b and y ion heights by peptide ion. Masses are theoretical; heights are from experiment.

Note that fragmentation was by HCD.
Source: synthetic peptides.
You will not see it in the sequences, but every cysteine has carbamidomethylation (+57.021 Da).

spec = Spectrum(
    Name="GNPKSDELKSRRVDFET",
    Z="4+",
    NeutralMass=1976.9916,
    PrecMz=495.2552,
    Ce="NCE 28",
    ions={120.066: (18.4, "y1"), 172.072: (17.4, "b2"), 269.124: (0.4, "b3"), 396.177: (0.8, "y3"), 417.567: (1.9, "y10(3+)"), 460.581: (1.3, "y11(3+)"), 461.741: (0.8, "y7(2+)"), 484.251: (2.2, "b5"), 489.939: (1.5, "b13(3+)"), 505.257: (1.3, "y8(2+)"), 527.934: (2.1, "y13(3+)"), 528.281: (10.3, "b14(3+)"), 569.304: (6.7, "y9(2+)"), 570.632: (4.9, "y14(3+)"), 577.304: (2.1, "b15(3+)"), 599.278: (2.0, "b6"), 602.983: (100.0, "y15(3+)"), 620.318: (31.9, "b16(3+)"), 625.846: (4.6, "y10(2+)"), 690.367: (2.2, "y11(2+)"), 728.321: (2.4, "b7"), 747.881: (1.4, "y12(2+)"), 791.397: (16.5, "y13(2+)"), 855.444: (5.8, "y14(2+)")}
)

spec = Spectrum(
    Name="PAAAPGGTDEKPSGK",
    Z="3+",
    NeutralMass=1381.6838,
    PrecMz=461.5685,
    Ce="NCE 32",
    ions={147.113: (3.7, "y1"), 169.097: (29.0, "b2"), 204.134: (3.7, "y2"), 240.134: (30.4, "b3"), 258.661: (0.9, "y5(2+)"), 291.166: (2.6, "y3"), 311.171: (7.5, "b4"), 323.182: (3.0, "y6(2+)"), 380.695: (1.1, "y7(2+)"), 388.219: (21.5, "y4"), 431.219: (1.9, "y8(2+)"), 459.730: (3.1, "y9(2+)"), 488.241: (6.9, "y10(2+)"), 516.314: (4.4, "y5"), 536.767: (100.0, "y11(2+)"), 572.286: (19.2, "y12(2+)"), 607.804: (5.8, "y13(2+)"), 645.357: (4.5, "y6"), 738.342: (1.5, "b9"), 760.384: (5.3, "y7"), 861.431: (1.8, "y8"), 918.453: (4.8, "y9"), 975.474: (11.5, "y10"), 1072.527: (4.6, "y11")}
)

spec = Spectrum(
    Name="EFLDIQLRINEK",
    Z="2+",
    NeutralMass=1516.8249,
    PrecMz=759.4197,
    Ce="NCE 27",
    ions={147.113: (24.9, "y1"), 276.155: (16.9, "y2"), 277.118: (72.0, "b2"), 390.198: (37.4, "y3"), 390.202: (37.4, "b3"), 503.282: (20.4, "y4"), 505.229: (40.3, "b4"), 507.309: (32.8, "y8(2+)"), 564.822: (18.9, "y9(2+)"), 564.824: (18.9, "b9(2+)"), 618.313: (13.0, "b5"), 621.364: (78.7, "y10(2+)"), 659.383: (36.4, "y5"), 686.367: (6.5, "b11(2+)"), 694.898: (37.7, "y11(2+)"), 746.372: (9.7, "b6"), 772.468: (35.5, "y6"), 859.456: (8.9, "b7"), 900.526: (78.3, "y7"), 1013.610: (57.7, "y8"), 1015.557: (13.1, "b8"), 1128.637: (100.0, "y9"), 1128.641: (100.0, "b9"), 1241.721: (43.5, "y10"), 1242.684: (38.2, "b10"), 1371.727: (24.6, "b11")}
)

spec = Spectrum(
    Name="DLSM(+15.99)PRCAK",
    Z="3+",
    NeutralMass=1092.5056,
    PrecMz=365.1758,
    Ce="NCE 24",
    ions={147.113: (4.9, "y1"), 229.118: (4.5, "b2"), 316.171: (8.5, "y5(2+)"), 389.689: (8.1, "y6(2+)"), 433.205: (100.0, "y7(2+)"), 489.747: (29.0, "y8(2+)"), 631.334: (21.4, "y5")}
)

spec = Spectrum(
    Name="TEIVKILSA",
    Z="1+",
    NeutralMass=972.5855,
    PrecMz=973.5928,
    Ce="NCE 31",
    ions={231.098: (49.0, "b2"), 344.182: (100.0, "b3"), 443.250: (48.6, "b4"), 531.350: (17.4, "y5"), 571.345: (13.1, "b5"), 684.429: (85.6, "b6"), 797.513: (26.0, "b7")}
)

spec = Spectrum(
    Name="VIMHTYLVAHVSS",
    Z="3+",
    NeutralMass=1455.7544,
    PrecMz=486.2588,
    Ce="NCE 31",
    ions={106.050: (76.5, "y1"), 193.082: (29.2, "y2"), 213.160: (46.0, "b2"), 241.133: (3.4, "b4(2+)"), 292.150: (8.3, "y3"), 300.161: (6.3, "y6(2+)"), 344.200: (24.1, "b3"), 429.209: (49.1, "y4"), 481.259: (19.9, "b4"), 500.246: (50.6, "y5"), 557.288: (42.5, "y10(2+)"), 582.307: (22.1, "b5"), 583.313: (32.7, "b10(2+)"), 599.315: (100.0, "y6"), 622.808: (32.2, "y11(2+)"), 676.363: (7.0, "b12(2+)"), 679.350: (19.3, "y12(2+)"), 712.399: (27.7, "y7"), 745.370: (40.1, "b6"), 858.454: (27.1, "b7"), 875.462: (23.2, "y8"), 957.523: (6.8, "b8"), 976.510: (30.8, "y9"), 1028.560: (9.1, "b9"), 1113.569: (5.9, "y10")}
)

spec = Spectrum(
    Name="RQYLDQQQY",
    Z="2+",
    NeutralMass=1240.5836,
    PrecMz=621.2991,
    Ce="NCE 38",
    ions={182.081: (17.6, "y1"), 281.161: (1.6, "b4(2+)"), 285.167: (11.6, "b2"), 310.140: (3.0, "y2"), 338.674: (3.4, "b5(2+)"), 402.704: (1.2, "b6(2+)"), 448.230: (32.1, "b3"), 466.733: (1.3, "b7(2+)"), 530.762: (0.9, "b8(2+)"), 561.314: (43.1, "b4"), 676.341: (100.0, "b5"), 804.400: (32.5, "b6"), 932.458: (15.5, "b7"), 1060.517: (2.5, "b8")}
)

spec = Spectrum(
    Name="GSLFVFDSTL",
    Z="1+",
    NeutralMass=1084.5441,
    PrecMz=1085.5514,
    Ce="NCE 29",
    ions={132.102: (0.9, "y1"), 145.061: (0.7, "b2"), 233.150: (7.2, "y2"), 258.145: (54.0, "b3"), 320.182: (10.9, "y3"), 405.213: (100.0, "b4"), 435.209: (3.5, "y4"), 504.282: (66.2, "b5"), 582.277: (24.4, "y5"), 651.350: (16.9, "b6"), 681.345: (10.9, "y6"), 766.377: (12.9, "b7"), 828.414: (3.6, "y7"), 853.409: (7.4, "b8"), 954.457: (4.3, "b9")}
)